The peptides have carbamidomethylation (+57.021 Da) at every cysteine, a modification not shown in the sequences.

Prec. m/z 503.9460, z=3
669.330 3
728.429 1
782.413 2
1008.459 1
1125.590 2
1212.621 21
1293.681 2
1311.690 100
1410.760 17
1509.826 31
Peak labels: y5 669.33, y6 +L 782.41, y8 +EK(hib) 1125.59, y9 +S 1212.62, y10 +V 1311.69, y11 +V 1410.76, y10-H2O 1293.68, parent 1509.83
Candidate: VVVSEK(hib)LEDLHR (prob. 0.90)
Modified residues: hydroxyisobutyrylation on K6 | Chemical formula: C66H112N18O22 | Theoretical neutral mass: 1508.8199 Da | Share of listed intensity explained: 99% | Organism: Mus musculus

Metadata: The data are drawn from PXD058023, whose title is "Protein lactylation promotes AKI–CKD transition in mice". The specimen is from Mus musculus. Protease for the digest: trypsin. Instrument = timsTOF Pro. Fragment m/z values are singly charged equivalents where a charge could be assigned, and as recorded otherwise.